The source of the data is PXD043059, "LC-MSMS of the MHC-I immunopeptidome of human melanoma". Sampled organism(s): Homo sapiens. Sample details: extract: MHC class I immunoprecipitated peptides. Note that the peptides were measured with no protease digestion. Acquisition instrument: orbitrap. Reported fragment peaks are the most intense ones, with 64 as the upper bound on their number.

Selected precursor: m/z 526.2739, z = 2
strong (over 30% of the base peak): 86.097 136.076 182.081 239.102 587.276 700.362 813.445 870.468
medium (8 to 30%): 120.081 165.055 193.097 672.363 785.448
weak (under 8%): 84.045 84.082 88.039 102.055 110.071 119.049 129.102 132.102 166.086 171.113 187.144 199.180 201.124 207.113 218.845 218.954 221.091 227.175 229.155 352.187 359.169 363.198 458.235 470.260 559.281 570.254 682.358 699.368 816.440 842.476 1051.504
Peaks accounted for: 182.081 = y(1) +Y, 239.102 = y(2) +G, 352.187 = y(3) +L, 359.169 = b(3) +RSD, 458.235 = b(4) +V, 587.276 = b(5) +E, 700.362 = b(6) +I, 813.445 = b(7) +L, 870.468 = b(8) +G, 221.091 = y(2)-H2O, 570.254 = b(5)-NH3, 682.358 = b(6)-H2O, 559.281 = a(5), 672.363 = a(6), 785.448 = a(7), 842.476 = a(8), 171.113 = internal-LG, 199.180 = internal-IL-CO, 227.175 = internal-IL, 84.045 = immonium E-H2O, 86.097 = immonium L/I, 88.039 = immonium D, 102.055 = immonium E, 136.076 = immonium Y
Potential peptides:
  RSDVEILGY 0.99
PTMs: none | Elemental formula: C46H74N12O16 | Calculated monoisotopic mass: 1050.5346 Da | Intensity explained: 86% | Bonds covered: 6 of 8 | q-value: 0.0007 | From protein: Serine/threonine-protein kinase VRK2 (VRK2, Q86Y07) | Location: 230-238 | Observed mass: 1050.533 Da | Order taken from the database: R1-D3